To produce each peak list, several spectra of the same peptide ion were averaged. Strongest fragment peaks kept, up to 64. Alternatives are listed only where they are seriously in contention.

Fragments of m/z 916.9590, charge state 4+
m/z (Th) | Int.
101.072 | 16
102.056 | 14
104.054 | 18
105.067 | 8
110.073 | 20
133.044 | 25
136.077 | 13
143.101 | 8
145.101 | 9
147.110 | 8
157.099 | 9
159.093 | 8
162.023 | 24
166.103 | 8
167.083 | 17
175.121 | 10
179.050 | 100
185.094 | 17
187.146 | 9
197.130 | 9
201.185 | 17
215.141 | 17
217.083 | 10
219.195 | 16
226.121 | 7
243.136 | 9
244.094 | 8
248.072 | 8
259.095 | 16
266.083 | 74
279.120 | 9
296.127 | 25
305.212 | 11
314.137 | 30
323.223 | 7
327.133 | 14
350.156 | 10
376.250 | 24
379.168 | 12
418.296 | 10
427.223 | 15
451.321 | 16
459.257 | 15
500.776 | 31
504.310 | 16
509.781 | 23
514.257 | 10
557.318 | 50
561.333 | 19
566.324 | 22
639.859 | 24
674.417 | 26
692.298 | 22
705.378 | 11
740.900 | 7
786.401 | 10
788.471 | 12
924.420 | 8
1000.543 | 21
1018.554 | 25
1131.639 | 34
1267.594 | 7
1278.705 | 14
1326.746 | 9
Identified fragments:
* 179.05 = y1
* 266.08 = y2
* 379.17 = y3
* 692.30 = y6
* 1267.59 = y22^2
* 376.25 = b1
* 504.31 = b2
* 561.33 = b3
* 674.42 = b4
* 788.47 = b5
* 1018.55 = b7
* 1131.64 = b8
* 1278.71 = b9
* 248.07 = y2-H2O
* 1000.54 = b7-H2O
* 157.10 = int PS-CO
* 167.08 = int PS-H2O
* 185.09 = int PS
* 187.15 = int TL-CO
* 197.13 = int TL-H2O
* 215.14 = int TL
* 217.08 = int ES
* 226.12 = int QP
* 243.14 = int LE
* 244.09 = int NE
* 279.12 = int FM
* 296.13 = int PSE-H2O
* 314.14 = int PSE
* 350.16 = int FMA
* 427.22 = int PSEL
* 514.26 = int PSELS
* 101.07 = immonium Q
* 102.06 = immonium E
* 104.05 = immonium M
* 110.07 = immonium H
* 133.04 = immonium C(cam)
* 305.21 = whole tag
Match: (itraq8)-AQGINETLFMALITLESQENHSIQPSELSC(cam)
Conf.: 90%
Modifications: an iTRAQ 8-plex tag on the N-terminus and carbamidomethylation on C30; Calculated monoisotopic mass: 3663.8067 Da; Intensity explained: 65%; Protein: Transcriptional repressor MprA (mprA, P0ACR9); Location: 50-79

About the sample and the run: The sample derives from Escherichia coli. The fragmentation method was HCD.